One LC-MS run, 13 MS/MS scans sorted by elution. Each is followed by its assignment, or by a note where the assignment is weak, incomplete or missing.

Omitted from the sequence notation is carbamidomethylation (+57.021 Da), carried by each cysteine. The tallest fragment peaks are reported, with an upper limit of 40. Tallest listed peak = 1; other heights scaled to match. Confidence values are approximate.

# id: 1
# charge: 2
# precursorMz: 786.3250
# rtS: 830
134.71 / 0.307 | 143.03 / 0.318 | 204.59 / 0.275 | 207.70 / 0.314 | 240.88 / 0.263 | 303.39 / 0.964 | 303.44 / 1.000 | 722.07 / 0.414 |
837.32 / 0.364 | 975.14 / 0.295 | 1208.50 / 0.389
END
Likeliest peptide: DEAGPAPPCMM[Oxidation]HSR - unlikely; alternatively DEAGPAPPCM[Oxidation]MHSR - unlikely
Annotated peaks, taking the likeliest candidate:
y6 837.32

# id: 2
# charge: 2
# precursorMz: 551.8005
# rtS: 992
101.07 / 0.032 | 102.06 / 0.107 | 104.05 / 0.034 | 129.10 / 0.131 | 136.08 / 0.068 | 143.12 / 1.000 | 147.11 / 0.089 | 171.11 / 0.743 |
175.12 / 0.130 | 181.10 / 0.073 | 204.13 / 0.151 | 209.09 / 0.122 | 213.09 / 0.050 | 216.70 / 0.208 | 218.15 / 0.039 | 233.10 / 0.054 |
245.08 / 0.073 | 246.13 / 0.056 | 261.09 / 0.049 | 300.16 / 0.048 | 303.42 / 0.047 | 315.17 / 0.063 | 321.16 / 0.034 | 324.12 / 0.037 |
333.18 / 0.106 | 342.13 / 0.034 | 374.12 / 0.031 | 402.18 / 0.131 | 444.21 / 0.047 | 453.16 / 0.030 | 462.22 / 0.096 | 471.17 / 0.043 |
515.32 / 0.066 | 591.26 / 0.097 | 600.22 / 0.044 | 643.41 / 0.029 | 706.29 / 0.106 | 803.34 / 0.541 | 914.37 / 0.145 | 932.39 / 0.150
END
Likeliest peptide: unassigned

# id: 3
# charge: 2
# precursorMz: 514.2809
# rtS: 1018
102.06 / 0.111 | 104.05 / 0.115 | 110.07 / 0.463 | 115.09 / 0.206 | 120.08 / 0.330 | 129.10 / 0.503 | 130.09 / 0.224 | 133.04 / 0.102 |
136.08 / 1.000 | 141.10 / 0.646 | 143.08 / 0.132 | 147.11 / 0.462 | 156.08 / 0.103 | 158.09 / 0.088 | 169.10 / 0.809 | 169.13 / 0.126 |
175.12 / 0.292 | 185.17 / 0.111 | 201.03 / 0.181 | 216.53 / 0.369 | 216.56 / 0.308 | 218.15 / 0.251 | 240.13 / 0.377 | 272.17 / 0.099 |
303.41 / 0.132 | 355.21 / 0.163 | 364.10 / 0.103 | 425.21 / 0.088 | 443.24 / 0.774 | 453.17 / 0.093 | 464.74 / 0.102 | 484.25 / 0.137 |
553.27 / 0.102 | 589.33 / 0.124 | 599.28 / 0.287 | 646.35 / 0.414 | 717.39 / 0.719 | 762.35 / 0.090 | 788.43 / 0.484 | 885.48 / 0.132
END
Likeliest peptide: no confident match

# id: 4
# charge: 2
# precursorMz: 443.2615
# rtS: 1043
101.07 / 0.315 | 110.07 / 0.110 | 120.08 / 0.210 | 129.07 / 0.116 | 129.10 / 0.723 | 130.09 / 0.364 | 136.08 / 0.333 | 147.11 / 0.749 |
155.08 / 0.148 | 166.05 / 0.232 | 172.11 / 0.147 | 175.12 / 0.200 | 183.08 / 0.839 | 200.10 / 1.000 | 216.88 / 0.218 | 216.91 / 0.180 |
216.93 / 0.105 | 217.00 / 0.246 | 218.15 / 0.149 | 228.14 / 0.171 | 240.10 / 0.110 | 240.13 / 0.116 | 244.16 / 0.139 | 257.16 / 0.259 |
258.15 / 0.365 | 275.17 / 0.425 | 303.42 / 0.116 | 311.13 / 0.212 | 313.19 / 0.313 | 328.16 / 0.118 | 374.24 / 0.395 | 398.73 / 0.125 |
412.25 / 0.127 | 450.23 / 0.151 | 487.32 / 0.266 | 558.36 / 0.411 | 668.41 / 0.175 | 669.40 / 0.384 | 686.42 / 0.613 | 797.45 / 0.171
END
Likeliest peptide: AQQALVQK - probable
Elemental formula: C38H68N12O12
Theoretical neutral mass: 884.5080 Da
Error: +0.5 ppm
Cleavages seen: 6 of 7
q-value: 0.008
Protein's organism: Mus musculus
Residues the ladder does not order: A1-Q2
Annotated peaks:
b2 200.10
b2-NH3 183.08
y1 147.11
y1-H2O 129.10
y6 686.42
y2 275.17
y5 558.36
y3 374.24
y6-NH3 669.40
y2-NH3 258.15
y1-NH3 130.09
imm. Q 101.07
int(QAL) 313.19
y4 487.32
y2-H2O 257.16
b3-NH3 311.13
y7-NH3 797.45
int(VQ) 228.14
a2 172.11
y4 2+ 244.16
int(QALV) 412.25
b3 328.16

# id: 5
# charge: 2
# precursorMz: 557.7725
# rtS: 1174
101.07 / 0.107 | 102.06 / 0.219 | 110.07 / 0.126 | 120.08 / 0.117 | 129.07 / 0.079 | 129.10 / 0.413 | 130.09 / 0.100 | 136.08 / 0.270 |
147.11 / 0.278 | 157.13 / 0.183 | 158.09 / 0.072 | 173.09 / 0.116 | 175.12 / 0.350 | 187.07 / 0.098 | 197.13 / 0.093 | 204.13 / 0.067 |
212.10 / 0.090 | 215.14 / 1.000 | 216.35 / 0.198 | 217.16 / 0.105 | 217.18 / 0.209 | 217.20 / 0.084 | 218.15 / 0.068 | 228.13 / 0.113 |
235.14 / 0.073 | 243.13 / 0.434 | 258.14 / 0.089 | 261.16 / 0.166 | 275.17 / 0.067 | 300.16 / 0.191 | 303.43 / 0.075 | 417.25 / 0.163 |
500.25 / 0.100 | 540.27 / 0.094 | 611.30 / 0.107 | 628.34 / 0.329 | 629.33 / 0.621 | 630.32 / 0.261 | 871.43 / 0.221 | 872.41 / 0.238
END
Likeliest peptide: unidentified

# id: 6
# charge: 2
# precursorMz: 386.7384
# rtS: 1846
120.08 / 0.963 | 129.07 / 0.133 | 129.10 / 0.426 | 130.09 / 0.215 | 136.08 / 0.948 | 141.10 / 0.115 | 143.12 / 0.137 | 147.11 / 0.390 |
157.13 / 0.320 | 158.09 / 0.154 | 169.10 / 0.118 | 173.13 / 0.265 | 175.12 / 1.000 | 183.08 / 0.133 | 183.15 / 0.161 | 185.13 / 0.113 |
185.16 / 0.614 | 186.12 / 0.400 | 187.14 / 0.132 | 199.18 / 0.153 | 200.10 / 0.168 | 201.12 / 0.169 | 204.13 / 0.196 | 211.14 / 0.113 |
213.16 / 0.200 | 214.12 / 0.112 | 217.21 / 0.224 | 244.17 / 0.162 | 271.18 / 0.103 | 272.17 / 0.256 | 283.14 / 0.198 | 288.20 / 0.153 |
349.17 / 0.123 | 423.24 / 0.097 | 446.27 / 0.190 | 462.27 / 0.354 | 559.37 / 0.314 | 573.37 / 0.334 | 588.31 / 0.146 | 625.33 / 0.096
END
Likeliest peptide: none found

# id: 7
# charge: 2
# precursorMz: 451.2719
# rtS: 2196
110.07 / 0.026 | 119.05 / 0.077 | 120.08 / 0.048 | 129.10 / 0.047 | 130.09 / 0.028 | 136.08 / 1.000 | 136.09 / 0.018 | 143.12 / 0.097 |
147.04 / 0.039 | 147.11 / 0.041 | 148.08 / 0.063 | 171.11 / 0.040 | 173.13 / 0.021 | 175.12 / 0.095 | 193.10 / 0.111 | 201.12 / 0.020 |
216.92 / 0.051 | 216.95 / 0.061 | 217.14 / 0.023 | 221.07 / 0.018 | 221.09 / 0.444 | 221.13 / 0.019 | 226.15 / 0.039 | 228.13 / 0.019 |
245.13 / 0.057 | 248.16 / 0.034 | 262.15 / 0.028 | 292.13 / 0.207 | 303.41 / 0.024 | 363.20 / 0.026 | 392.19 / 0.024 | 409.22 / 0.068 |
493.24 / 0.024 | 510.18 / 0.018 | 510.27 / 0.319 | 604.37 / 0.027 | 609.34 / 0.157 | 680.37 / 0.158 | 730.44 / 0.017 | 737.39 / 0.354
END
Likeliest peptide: none found
Some peaks fit a peptide that may have been co-isolated: YGAVTFSR [z=2] - y1 175.12, b2 221.09, y2 262.15, b3 292.13, y3 409.22, y4 510.27, y5 609.34, y6 680.37, y7 737.39

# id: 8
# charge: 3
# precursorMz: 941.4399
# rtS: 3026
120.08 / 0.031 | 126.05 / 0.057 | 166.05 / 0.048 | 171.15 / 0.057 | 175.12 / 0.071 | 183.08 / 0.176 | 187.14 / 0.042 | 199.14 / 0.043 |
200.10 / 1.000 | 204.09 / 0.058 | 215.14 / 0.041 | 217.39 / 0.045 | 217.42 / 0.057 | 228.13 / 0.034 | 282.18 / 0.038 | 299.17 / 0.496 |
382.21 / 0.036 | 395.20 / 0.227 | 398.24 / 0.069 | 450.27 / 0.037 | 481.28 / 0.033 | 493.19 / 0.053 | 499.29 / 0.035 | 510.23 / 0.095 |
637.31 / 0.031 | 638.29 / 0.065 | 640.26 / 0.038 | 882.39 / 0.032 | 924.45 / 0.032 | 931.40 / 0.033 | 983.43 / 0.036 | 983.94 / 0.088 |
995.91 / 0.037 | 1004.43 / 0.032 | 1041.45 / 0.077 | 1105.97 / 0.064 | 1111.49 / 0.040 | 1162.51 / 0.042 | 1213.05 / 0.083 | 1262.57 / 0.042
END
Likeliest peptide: no reliable match

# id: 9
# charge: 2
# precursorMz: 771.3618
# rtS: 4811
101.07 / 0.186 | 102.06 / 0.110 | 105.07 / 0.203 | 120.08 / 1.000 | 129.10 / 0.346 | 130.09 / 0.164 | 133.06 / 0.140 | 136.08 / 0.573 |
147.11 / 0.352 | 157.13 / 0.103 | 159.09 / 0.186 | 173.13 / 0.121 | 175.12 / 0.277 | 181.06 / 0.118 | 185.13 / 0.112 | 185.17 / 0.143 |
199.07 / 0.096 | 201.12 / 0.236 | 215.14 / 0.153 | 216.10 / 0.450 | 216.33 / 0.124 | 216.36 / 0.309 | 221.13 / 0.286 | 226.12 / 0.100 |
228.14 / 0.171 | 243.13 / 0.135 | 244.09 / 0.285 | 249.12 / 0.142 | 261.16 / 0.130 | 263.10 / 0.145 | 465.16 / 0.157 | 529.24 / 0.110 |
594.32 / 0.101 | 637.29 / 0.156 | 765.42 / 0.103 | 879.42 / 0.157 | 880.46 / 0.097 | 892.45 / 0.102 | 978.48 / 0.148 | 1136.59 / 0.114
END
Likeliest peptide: unidentified

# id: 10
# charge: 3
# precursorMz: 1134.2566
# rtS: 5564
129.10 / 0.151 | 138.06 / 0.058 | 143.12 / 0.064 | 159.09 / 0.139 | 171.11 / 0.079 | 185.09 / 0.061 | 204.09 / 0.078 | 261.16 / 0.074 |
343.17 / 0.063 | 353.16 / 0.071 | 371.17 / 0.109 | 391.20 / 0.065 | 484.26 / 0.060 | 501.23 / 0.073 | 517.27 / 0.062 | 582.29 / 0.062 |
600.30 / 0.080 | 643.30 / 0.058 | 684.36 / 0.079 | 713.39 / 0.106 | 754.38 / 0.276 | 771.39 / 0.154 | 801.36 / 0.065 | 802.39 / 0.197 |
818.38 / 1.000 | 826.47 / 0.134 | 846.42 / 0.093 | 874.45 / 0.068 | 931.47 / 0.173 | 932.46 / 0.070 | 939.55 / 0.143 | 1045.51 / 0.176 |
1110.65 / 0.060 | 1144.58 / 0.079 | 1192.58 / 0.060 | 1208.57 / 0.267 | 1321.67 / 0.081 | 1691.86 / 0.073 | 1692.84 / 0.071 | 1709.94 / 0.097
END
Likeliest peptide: AVDQSVLLLKPESELSPSWIYNLPGM[Oxidation]QQNK - confident
Elemental formula: C152H242N38O48S
Theoretical neutral mass: 3399.7384 Da
Error: +2.8 ppm
Cleavages seen: 14 of 29
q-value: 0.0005
Protein's organism: Mus musculus
Residues the ladder does not order: A1-V2, D3-S5, K10-S16, P17-W19, P24-M26, N29-K30
Annotated peaks:
y7 818.38
y7-CH4SO 754.38
y10 1208.57
y9 1045.51
y8 931.47
y1-H2O 129.10
b9 939.55
imm. W 159.09
b8 826.47
int(QQN) 371.17
b7 713.39
b16 1709.94
y14 2+ 846.42
y11 1321.67
b6 600.30
b2 171.11
y10-CH4SO 1144.58
y2 261.16
b5 501.23
int(IYN) 391.20
y7-NH3 801.36
a2 143.12
y4 517.27
b6-H2O 582.29
int(SP) 185.09
int(PSWI) 484.26
int(PESELS) 643.30

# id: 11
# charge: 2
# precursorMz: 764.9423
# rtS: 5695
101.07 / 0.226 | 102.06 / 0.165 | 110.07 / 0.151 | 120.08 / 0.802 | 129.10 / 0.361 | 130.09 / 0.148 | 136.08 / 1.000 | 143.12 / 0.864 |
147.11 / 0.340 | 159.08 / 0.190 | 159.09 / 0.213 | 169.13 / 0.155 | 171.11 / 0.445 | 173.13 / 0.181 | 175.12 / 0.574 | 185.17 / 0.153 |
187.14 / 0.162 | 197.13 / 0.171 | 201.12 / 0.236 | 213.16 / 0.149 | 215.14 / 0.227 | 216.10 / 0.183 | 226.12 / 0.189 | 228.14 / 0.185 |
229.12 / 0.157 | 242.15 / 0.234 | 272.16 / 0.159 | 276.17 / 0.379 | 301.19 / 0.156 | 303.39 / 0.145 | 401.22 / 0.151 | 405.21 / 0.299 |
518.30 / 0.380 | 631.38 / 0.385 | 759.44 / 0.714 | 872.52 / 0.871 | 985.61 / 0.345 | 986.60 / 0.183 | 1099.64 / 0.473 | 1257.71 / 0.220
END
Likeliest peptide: unknown

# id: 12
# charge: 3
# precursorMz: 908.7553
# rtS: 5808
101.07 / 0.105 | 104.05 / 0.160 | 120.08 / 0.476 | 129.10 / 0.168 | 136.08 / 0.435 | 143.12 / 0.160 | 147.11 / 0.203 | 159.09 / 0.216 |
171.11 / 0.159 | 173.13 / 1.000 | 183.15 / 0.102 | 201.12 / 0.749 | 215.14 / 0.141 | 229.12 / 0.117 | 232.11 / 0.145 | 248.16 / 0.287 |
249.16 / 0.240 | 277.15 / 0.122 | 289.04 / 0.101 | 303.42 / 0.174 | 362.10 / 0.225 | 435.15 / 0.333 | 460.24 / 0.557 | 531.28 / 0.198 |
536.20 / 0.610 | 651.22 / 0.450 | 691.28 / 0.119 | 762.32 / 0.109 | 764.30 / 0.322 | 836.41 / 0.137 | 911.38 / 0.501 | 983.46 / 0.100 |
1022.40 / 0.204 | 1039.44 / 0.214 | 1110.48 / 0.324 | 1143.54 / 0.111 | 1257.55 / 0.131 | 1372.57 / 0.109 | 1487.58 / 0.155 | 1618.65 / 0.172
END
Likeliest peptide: YLGDVDATMSILDISM[Oxidation]M[Oxidation]TGFAPDTK - possible; alternatively YLGDVDATM[Oxidation]SILDISMM[Oxidation]TGFAPDTK - unlikely
Protein's organism: Mus musculus
Annotated peaks, taking the likeliest candidate:
y4 460.24
imm. F 120.08
imm. Y 136.08
y2 248.16
a2 249.16
y1 147.11
y5 531.28
y1-H2O 129.10
imm. M 104.05
y8 836.41
b2 277.15
y9 983.46

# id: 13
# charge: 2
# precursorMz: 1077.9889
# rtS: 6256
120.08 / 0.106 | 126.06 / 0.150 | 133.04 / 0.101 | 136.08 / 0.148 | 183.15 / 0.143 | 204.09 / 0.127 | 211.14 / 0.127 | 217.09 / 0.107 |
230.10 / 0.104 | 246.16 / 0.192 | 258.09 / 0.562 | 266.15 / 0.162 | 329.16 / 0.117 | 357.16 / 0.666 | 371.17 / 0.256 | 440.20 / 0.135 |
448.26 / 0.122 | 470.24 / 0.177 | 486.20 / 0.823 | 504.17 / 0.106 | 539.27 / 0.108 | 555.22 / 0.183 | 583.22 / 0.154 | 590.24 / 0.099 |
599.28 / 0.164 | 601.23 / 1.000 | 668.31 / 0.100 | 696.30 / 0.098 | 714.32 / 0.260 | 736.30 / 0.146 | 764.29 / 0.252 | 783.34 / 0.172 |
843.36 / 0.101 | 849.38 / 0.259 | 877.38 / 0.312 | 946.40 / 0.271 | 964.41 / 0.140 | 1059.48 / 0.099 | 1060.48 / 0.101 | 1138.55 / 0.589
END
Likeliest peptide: unknown

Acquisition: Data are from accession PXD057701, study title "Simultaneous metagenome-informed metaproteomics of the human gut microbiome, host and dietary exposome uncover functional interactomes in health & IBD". The study's record names Homo sapiens and Mus musculus. Digested with trypsin. MS2 fragmentation method: HCD.